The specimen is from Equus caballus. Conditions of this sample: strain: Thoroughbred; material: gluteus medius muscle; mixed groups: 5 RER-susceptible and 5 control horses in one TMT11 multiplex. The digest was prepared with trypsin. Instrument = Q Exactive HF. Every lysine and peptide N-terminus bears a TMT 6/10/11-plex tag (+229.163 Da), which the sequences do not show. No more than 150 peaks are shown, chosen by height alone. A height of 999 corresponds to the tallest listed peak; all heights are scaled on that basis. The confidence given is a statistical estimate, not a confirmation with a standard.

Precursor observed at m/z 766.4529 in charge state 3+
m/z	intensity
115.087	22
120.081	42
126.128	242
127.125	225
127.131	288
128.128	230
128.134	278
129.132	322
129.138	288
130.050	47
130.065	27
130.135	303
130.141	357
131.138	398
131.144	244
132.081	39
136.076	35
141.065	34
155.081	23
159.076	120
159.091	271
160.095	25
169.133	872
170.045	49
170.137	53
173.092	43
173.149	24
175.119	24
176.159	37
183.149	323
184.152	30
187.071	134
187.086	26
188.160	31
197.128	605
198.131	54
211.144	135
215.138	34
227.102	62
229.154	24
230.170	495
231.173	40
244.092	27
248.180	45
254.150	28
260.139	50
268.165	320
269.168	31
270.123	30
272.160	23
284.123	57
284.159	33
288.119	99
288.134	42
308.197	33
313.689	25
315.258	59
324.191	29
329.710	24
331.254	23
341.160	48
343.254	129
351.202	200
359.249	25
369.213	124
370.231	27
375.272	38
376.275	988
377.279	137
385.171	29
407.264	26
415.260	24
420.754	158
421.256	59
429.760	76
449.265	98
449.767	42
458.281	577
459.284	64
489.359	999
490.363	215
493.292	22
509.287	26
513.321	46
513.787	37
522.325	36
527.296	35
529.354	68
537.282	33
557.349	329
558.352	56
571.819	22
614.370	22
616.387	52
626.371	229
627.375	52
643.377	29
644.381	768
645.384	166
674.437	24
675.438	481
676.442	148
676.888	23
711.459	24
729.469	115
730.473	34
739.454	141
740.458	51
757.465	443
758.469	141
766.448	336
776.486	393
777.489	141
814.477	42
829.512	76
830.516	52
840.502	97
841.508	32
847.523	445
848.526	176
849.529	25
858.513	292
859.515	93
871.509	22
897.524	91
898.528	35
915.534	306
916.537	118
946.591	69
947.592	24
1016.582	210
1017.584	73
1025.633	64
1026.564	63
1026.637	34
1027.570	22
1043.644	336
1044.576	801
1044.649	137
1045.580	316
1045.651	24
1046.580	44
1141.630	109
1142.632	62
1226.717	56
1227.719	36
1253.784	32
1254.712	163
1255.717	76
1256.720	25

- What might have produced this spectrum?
  LDVSITGEPLPVATWLK
Estimated probability: 99%

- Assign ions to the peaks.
  126.128 [tag reporter]; 127.125 [tag reporter]; 127.131 [tag reporter]; 128.128 [tag reporter]; 128.134 [tag reporter]; 129.132 [tag reporter]; 129.138 [tag reporter]; 130.135 [tag reporter]; 130.141 [tag reporter]; 131.138 [tag reporter]; 131.144 [tag reporter]; 141.065 [internal TG-H2O]; 155.081 [internal AT-H2O]; 159.076 [internal TG]; 159.091 [imm. W]; 160.095 [imm. W iso1]; 169.133 [internal PV-CO]; 170.137 [internal PV-CO iso1]; 173.092 [internal AT]; 183.149 [internal PL-CO]; 184.152 [internal PL-CO iso1]; 187.071 [internal GE]; 197.128 [internal PV]; 198.131 [internal PV iso1]; 211.144 [internal PL]; 215.138 [internal IT]; 227.102 [internal EP]; 230.170 [cleaved tag]; 231.173 [cleaved tag iso1]; 254.150 [internal ITG-H2O]; 260.139 [internal TW-CO]; 268.165 [internal PVA]; 269.168 [internal PVA iso1]; 270.123 [internal TW-H2O]; 272.160 [internal ITG]; 284.123 [internal GEP]; 288.119 [internal TGE]; 288.134 [internal TW]; 308.197 [internal PLP]; 315.258 [a(1)]; 329.710 [y(3)-NH3^2+]; 343.254 [b(1)]; 359.249 [y(1)-NH3]; 369.213 [internal PVAT]; 376.275 [y(1)]; 377.279 [y(1) iso1]; 385.171 [internal TGEP]; 407.264 [internal PLPV]; 415.260 [y(5)-H2O^2+]; 458.281 [b(2)]; 459.284 [b(2) iso1]; 489.359 [y(2)]; 490.363 [y(2) iso1]; 513.321 [y(7)-H2O^2+]; 522.325 [y(7)^2+]; 529.354 [a(3)]; 557.349 [b(3)]; 558.352 [b(3) iso1]; 616.387 [a(4)]; 626.371 [b(4)-H2O]; 627.375 [b(4)-H2O iso1]; 644.381 [b(4)]; 645.384 [b(4) iso1]; 675.438 [y(3)]; 676.442 [y(3) iso1]; 729.469 [a(5)]; 730.473 [a(5) iso1]; 739.454 [b(5)-H2O]; 740.458 [b(5)-H2O iso1]; 757.465 [b(5)]; 758.469 [b(5) iso1]; 776.486 [y(4)]; 777.489 [y(4) iso1]; 829.512 [y(5)-H2O]; 830.516 [a(6)]; 840.502 [b(6)-H2O]; 841.508 [b(6)-H2O iso1]; 847.523 [y(5)]; 848.526 [y(5) iso1]; 849.529 [y(5) iso2]; 858.513 [b(6)]; 859.515 [b(6) iso1]; 897.524 [b(7)-H2O]; 898.528 [b(7)-H2O iso1]; 915.534 [b(7)]; 916.537 [b(7) iso1]; 946.591 [y(6)]; 947.592 [y(6) iso1]; 1016.582 [a(8)]; 1017.584 [a(8) iso1]; 1025.633 [y(7)-H2O]; 1026.564 [b(8)-H2O]; 1026.637 [y(7)-H2O iso1]; 1027.570 [b(8)-H2O iso1]; 1043.644 [y(7)]; 1044.576 [b(8)]; 1044.649 [y(7) iso1]; 1045.580 [b(8) iso1]; 1045.651 [y(7) iso2]; 1046.580 [b(8) iso2]; 1141.630 [b(9)]; 1142.632 [b(9) iso1]; 1226.717 [a(10)]; 1227.719 [a(10) iso1]; 1253.784 [y(9)]; 1254.712 [b(10)]; 1255.717 [b(10) iso1]; 1256.720 [b(10) iso2]

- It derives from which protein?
  Myosin-binding protein C, fast-type (MYBPC2, A0A3Q2KR66), residues 633 to 649.